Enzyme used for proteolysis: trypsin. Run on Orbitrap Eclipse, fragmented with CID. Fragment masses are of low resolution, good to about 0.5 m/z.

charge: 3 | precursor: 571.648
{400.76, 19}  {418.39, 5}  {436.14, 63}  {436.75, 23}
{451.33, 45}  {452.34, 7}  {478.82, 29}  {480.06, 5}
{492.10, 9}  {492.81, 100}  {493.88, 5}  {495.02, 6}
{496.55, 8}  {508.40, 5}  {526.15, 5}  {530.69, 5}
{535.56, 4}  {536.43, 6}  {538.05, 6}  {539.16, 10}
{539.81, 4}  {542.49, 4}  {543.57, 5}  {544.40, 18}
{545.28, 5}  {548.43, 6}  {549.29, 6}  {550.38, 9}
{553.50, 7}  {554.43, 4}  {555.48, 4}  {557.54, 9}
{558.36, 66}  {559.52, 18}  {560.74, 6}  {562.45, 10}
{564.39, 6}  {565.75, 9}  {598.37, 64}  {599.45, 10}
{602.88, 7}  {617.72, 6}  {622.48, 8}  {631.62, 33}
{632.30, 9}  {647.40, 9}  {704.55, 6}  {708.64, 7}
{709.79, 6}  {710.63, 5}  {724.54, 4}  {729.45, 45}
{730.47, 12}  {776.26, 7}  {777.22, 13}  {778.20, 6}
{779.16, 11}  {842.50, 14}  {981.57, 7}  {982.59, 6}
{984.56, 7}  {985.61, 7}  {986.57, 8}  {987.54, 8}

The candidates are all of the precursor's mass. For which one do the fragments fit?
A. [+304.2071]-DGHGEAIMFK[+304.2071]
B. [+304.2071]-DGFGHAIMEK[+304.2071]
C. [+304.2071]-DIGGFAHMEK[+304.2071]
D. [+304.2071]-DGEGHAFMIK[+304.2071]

The answer is A.

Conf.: high
Ion assignments:
400.76 → b5^2
436.14 → b6^2
451.33 → y1
452.34 → y1 isotope
492.81 → b7^2
550.38 → y7^2
558.36 → b8^2
565.75 → prec-18^3
598.37 → y2
599.45 → y2 isotope
631.62 → b9^2
647.40 → y9^2
729.45 → y3
730.47 → y3 isotope
842.50 → y4
984.56 → b7